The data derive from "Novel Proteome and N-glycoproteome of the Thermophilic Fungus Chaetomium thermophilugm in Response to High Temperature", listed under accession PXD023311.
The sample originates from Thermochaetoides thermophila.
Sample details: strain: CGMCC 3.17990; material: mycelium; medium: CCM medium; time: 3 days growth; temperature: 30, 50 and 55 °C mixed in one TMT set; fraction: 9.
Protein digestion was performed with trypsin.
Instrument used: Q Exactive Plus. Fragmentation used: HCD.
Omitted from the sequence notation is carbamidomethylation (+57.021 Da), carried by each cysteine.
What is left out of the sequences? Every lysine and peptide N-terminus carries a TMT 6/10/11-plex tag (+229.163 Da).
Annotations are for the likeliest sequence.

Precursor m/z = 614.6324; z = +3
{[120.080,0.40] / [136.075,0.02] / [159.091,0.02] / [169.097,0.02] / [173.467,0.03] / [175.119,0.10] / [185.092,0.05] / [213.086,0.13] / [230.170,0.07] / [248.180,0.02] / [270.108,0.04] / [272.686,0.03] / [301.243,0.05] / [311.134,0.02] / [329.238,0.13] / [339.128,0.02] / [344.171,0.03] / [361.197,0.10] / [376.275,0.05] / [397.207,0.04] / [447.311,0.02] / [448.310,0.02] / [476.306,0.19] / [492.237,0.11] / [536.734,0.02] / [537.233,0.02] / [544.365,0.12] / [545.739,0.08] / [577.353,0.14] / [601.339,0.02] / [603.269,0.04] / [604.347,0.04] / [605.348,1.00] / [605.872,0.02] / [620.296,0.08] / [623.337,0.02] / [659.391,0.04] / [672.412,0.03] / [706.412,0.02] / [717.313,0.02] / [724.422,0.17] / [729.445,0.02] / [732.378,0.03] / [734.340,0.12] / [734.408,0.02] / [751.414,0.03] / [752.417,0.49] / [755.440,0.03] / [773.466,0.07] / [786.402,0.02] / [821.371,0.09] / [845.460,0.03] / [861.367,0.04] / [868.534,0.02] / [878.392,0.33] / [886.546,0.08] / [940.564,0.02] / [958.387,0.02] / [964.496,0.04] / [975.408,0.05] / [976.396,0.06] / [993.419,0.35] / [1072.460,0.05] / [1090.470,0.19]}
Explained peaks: 120.080 immonium F, 159.091 immonium W, 175.119 y1, 185.092 internal PD-CO, 213.086 internal PD, 230.170 whole tag, 270.108 internal PDG, 301.243 a1, 329.238 b1, 344.171 y2-NH3, 361.197 y2, 448.310 a2, 476.306 b2, 492.237 y3, 536.734 y9-H2O++, 537.233 y9-H2O++ M+1, 545.739 y9++, 577.353 a3, 603.269 y4-NH3, 605.348 b3, 620.296 y4, 717.313 y5-NH3, 724.422 a4, 734.340 y5, 734.408 b4-H2O, 752.417 b4, 821.371 y6, 861.367 y7-NH3, 878.392 y7, 964.496 b6, 975.408 y8-H2O, 976.396 y8-NH3, 993.419 y8, 1072.460 y9-H2O, 1090.470 y9
ID: VFEFPDGSNQMWR [very high, 99%]
Monoisotopic mass: 1840.8769 Da; Matched intensity: 84%; Cleavages seen: 12 of 12; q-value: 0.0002; From protein: Actin-related protein 4 (CTHT_0055020, G0SBW4); Position in protein: 320-332; Measured neutral mass: 1840.875 Da; Order taken from the database: none